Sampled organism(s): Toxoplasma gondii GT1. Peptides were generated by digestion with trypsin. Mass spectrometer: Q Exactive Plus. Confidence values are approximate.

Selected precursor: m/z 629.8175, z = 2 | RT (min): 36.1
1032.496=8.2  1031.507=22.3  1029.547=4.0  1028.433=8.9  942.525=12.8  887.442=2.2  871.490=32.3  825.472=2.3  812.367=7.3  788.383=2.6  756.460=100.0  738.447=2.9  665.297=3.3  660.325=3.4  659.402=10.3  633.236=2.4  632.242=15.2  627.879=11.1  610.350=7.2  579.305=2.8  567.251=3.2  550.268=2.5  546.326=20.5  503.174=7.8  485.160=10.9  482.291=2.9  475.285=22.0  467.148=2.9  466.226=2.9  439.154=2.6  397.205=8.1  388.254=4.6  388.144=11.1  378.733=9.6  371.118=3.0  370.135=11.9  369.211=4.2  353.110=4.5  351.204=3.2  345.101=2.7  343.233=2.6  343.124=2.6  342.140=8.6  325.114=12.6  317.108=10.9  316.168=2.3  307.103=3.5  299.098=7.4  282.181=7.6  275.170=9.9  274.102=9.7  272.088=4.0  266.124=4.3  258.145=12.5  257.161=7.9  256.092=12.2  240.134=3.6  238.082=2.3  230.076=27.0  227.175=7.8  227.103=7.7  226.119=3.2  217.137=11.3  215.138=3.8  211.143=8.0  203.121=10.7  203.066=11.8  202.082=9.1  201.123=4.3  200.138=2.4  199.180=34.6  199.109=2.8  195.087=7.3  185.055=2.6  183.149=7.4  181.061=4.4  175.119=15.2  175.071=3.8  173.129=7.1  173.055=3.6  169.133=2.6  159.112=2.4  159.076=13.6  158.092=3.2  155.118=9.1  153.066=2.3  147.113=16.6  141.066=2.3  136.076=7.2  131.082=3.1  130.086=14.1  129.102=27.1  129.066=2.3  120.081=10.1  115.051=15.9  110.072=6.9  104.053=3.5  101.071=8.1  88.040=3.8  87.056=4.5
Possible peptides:
1. GGDSADPLASLQK (99%)
Mods: none
Monoisotopic mass: 1257.6201 Da
Bonds covered: 11 of 12
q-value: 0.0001
From protein: peptidylprolyl isomerase (TGGT1_314100, S7W2F0)
Location: 433-445
Neutral mass: 1257.620 Da
Stretches of unproven order: none
Peak identities: y1 = 147.11, y2 = 275.17, y3 = 388.25, y4 = 475.29, y5 = 546.33, y6 = 659.40, y7 = 756.46, y7++ = 378.73, y8 = 871.49, y9 = 942.53, y10 = 1029.55, b2 = 115.05, b3 = 230.08, b4 = 317.11, b5 = 388.14, b6 = 503.17, y1-H2O = 129.10, y1-NH3 = 130.09, y2-H2O = 257.16, y2-NH3 = 258.15, y7-H2O = 738.45, b4-H2O = 299.10, b5-H2O = 370.14, b6-H2O = 485.16, a2 = 87.06, a3 = 202.08, int. SA-CO = 131.08, int. SA-H2O = 141.07, int. SA = 159.08, int. GD = 173.06, int. SL-CO = 173.13, int. DS-CO = 175.07, int. PL-CO = 183.15, int. DS-H2O = 185.06, int. SL = 201.12, int. DS = 203.07, int. PL = 211.14, int. DSA-H2O = 256.09, int. DSA = 274.10, int. PLA = 282.18, int. PLAS = 369.21, int. ADPL = 397.21, int. PLASLQ = 610.35, Imm-D = 88.04, Imm-Q = 101.07